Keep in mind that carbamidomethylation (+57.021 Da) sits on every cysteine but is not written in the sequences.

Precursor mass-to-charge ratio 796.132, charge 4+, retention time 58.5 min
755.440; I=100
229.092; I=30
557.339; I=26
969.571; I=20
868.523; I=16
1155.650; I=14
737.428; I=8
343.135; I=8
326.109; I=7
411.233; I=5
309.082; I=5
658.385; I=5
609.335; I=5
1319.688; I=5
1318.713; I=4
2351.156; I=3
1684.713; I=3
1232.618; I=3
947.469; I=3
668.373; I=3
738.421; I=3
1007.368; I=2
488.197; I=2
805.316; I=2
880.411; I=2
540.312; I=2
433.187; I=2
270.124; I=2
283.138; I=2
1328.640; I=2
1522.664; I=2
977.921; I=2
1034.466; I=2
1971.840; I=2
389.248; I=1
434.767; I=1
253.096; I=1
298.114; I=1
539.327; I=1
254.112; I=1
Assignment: NNNPSSSETSESDKWSLYWTLPTPANKK
How sure: good
PTMs: none; Elemental formula: C139H209N37O49; Theoretical neutral mass: 3180.5000 Da; Matched intensity: 83%; Bond coverage: 10 of 27; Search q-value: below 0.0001; Precursor neutral mass: 3180.499 Da
What each peak is: 229.092 = b2+, 283.138 = internal-PAN, 326.109 = b3-NH3+, 343.135 = b3+, 389.248 = y3+, 411.233 = internal-PANK, 434.767 = y8++, 488.197 = internal-PSSSE, 540.312 = y5-NH3+, 557.339 = y5+, 609.335 = internal-PTPANK, 658.385 = y6+, 737.428 = y7-H2O+, 755.440 = y7+, 868.523 = y8+, 969.571 = y9+, 1155.650 = y10+, 1318.713 = y11+

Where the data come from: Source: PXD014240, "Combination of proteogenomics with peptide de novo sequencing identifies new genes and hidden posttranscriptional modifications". The biological material was derived from Sordaria macrospora. Sample conditions: strain: R19027 (wild type); genotype: wild type; genome: PRJNA391581; material: mycelium; time: 7 days; medium: BMM liquid medium; method: trypsin digestion, pH 8. Peptides were produced with trypsin as the protease.